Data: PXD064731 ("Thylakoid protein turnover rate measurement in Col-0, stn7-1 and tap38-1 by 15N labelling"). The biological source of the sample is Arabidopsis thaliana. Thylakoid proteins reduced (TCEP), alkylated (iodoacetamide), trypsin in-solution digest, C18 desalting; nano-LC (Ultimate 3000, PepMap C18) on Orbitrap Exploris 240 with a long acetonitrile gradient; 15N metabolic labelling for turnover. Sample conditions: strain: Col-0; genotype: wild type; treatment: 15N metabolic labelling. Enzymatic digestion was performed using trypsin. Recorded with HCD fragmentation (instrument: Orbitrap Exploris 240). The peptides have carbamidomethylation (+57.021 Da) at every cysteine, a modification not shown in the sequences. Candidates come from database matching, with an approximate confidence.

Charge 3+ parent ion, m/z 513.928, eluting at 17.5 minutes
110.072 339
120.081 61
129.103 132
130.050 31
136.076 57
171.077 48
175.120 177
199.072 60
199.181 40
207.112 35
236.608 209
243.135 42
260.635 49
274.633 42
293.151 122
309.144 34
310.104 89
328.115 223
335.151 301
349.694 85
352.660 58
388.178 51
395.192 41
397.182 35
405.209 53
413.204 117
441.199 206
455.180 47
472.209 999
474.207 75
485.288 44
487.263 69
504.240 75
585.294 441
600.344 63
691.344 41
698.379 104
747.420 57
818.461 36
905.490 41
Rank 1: HSVSHSSAFITNPR
Confidence: 99%
Elemental formula: C66H102N22O21; Share of listed intensity explained: 22%; Cleavages seen: 7 of 13; Measured neutral mass: 1538.762 Da; Order taken from the database: H1-H5, T11-P13
Annotated peaks:
110.072 339 immonium H
120.081 61 immonium F
129.103 132 ?
130.050 31 ?
136.076 57 ?
171.077 48 ?
175.120 177 y1
199.072 60 ?
199.181 40 ?
207.112 35 ?
236.608 209 ?
243.135 42 ?
260.635 49 ?
274.633 42 b5++
293.151 122 ?
309.144 34 b6-H2O++
310.104 89 ?
328.115 223 ?
335.151 301 ?
349.694 85 ?
352.660 58 b7-H2O++
388.178 51 b8-H2O++
395.192 41 ?
397.182 35 b8++
405.209 53 ?
413.204 117 ?
441.199 206 ?
455.180 47 ?
472.209 999 ?
474.207 75 ?
485.288 44 ?
487.263 69 y4
504.240 75 ?
585.294 441 ?
600.344 63 y5
691.344 41 ?
698.379 104 ?
747.420 57 y6
818.461 36 y7
905.490 41 y8